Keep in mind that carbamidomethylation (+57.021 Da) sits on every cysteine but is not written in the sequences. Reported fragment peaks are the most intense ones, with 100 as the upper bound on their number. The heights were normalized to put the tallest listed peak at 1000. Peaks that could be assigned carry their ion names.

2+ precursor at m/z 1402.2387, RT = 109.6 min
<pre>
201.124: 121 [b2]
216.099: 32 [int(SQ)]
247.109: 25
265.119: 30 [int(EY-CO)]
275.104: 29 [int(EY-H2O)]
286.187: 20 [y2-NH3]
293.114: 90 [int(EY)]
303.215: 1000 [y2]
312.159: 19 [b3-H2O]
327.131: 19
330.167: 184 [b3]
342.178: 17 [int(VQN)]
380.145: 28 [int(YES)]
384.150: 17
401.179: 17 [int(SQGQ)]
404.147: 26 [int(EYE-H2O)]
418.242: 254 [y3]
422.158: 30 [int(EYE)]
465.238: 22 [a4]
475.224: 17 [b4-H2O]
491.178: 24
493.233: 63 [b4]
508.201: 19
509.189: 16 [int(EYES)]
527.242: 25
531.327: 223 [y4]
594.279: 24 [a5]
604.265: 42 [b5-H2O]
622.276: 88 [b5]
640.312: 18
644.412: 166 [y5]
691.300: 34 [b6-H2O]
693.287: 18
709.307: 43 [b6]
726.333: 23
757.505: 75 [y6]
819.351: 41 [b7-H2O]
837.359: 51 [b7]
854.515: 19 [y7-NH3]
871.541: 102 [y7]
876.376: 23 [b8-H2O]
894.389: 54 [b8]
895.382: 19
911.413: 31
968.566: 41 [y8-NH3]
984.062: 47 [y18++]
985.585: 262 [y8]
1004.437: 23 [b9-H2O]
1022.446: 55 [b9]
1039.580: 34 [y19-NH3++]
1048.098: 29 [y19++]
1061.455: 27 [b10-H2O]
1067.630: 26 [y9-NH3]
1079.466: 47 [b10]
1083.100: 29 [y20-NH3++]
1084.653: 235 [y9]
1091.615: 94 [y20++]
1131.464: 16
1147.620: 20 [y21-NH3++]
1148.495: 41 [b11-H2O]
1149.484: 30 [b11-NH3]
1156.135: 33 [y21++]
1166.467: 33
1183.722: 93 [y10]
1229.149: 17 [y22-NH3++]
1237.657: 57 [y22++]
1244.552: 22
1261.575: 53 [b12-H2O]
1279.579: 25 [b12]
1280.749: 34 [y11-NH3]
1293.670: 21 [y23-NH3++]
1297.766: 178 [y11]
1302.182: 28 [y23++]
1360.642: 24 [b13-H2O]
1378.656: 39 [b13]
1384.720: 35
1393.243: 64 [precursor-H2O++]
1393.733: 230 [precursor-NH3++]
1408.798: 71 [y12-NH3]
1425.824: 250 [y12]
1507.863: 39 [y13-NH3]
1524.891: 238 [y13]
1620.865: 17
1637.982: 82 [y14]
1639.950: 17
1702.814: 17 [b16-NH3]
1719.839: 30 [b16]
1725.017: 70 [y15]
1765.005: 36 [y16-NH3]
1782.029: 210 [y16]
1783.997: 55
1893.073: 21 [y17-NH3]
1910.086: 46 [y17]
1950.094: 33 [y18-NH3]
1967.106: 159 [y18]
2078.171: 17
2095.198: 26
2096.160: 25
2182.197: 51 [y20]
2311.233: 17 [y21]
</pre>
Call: SLEYESQGQGSIVQNVVNNLIIDKR - confident
Modifications: none
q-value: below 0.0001
Measured neutral mass: 2802.463 Da

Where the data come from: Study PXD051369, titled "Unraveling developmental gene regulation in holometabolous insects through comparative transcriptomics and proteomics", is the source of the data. The sample was taken from Bombyx mori. Conditions of this sample: material: whole animal; time: pupa, day 3 post-pupation; stage: pupa. The digesting enzyme was trypsin. How were the spectra acquired? On Orbitrap Exploris 480, using HCD.